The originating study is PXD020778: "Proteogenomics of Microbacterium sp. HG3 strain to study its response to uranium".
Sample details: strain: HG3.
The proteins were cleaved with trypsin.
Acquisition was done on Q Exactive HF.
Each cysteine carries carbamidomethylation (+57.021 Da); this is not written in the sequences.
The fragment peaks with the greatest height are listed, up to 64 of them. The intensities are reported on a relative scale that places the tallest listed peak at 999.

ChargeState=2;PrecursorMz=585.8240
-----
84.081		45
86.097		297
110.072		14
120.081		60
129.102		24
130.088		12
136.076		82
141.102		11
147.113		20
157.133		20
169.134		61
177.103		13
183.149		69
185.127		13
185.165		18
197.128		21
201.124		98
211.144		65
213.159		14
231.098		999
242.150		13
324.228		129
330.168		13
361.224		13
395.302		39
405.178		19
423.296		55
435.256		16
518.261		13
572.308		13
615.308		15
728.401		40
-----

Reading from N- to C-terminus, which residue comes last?
Aspartate (D)

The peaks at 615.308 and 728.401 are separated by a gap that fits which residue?
The spacing comes out at 113.093. That corresponds to leucine or isoleucine (L/I), residue mass 113.084.

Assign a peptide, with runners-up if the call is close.
- LAGFEPILVPD (firm, 99%)

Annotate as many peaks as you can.
86.097 [imm L/I] | 120.081 [imm F] | 157.133 [a_2] | 169.134 [int VP-CO] | 183.149 [int PI-CO] | 185.127 [b_2] | 185.165 [int LV-CO] | 197.128 [int VP] | 211.144 [int PI] | 213.159 [int LV] | 231.098 [y_2] | 242.150 [b_3] | 324.228 [int PIL] | 330.168 [y_3] | 405.178 [int AGFE] | 423.296 [int PILV] | 518.261 [b_5] | 615.308 [b_6] | 728.401 [b_7]

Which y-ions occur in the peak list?
y2 and y3.

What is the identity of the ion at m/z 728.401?
m/z 728.401, ion b_7, the first 7 residues (LAGFEPI), charge 1+.

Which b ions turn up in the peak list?
b2, b3, b5, b6 and b7.